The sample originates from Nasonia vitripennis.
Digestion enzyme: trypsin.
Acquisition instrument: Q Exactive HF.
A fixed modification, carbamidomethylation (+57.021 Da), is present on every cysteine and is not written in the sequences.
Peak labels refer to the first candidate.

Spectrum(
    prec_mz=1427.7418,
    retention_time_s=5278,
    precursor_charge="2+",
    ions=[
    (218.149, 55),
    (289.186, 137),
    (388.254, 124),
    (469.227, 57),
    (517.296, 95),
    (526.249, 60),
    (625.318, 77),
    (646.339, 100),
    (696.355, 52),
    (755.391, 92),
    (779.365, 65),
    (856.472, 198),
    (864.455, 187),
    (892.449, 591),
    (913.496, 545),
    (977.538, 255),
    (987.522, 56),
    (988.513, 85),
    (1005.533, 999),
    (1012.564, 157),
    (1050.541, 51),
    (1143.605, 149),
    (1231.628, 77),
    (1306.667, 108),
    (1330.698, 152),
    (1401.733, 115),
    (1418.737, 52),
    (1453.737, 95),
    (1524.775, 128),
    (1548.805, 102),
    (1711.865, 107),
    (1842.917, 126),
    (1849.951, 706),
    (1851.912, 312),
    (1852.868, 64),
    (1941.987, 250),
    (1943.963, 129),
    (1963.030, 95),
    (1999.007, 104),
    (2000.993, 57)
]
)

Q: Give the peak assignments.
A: y2 +AK 218.149 | y3 +A 289.186 | y4 +V 388.254 | y5 +E 517.296 | y6 +E 646.339 | y8 +PI 856.472 | y9 +G 913.496 | y10 +V 1012.564 | y11 +M 1143.605 | y12 +Y 1306.667 | y13 +F 1453.737 | y14 +A 1524.775 | y17 +PEV 1849.951 | y18 +L 1963.030 | y19++ +H 1050.541 | b7 755.391 | b8 +H 892.449 | b9 +L 1005.533 | b11 +PE 1231.628 | b12 +V 1330.698 | b13 +A 1401.733 | b14 +F 1548.805 | b15 +Y 1711.865 | b16 +M 1842.917 | b17 +V 1941.987 | b18 +G 1999.007 | b9-H2O 987.522 | b9-NH3 988.513 | a8 864.455 | a9 977.538 | prec-H2O++ 1418.737 | int PIEE 469.227

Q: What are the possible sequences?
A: ILNGELDHLPEVAFYMVGPIEEVAAK (high, 99%)

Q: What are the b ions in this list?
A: b7, b8, b9, b11, b12, b13, b14, b15, b16, b17 and b18.

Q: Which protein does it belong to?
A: ATP synthase subunit beta (A0A7M6UFJ1), residues 485 to 510.

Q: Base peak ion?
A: Peak m/z 1005.533 -> b9: the first 9 residues (ILNGELDHL), charge 1+.

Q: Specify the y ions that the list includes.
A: y2, y3, y4, y5, y6, y8, y9, y10, y11, y12, y13, y14, y17, y18 and y19.